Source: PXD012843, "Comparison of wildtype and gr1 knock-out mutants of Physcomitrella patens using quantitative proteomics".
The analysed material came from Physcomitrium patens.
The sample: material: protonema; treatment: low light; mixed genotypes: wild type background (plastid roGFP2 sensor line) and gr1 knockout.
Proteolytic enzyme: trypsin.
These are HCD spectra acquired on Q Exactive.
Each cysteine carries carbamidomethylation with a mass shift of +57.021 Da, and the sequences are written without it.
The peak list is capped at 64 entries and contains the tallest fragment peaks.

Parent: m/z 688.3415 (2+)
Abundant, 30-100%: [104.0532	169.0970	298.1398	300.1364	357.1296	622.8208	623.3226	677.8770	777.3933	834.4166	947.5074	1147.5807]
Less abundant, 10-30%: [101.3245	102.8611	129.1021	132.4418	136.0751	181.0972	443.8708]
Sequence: MPAELGITTDEAK [0.99]
Elemental formula: C58H98N14O22S; Error: -1.2 ppm; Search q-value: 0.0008; Precursor neutral mass: 1374.668 Da; Residues the ladder does not order: I7-K13
Marked peaks: immonium M = 104.05, y1-H2O = 129.10, int. PA = 169.10, int. PAE = 298.14, b3 = 300.14, y12²⁺ = 622.82, y12²⁺ M+1 = 623.32, y7 = 777.39, y8 = 834.42, y9 = 947.51, y11 = 1147.58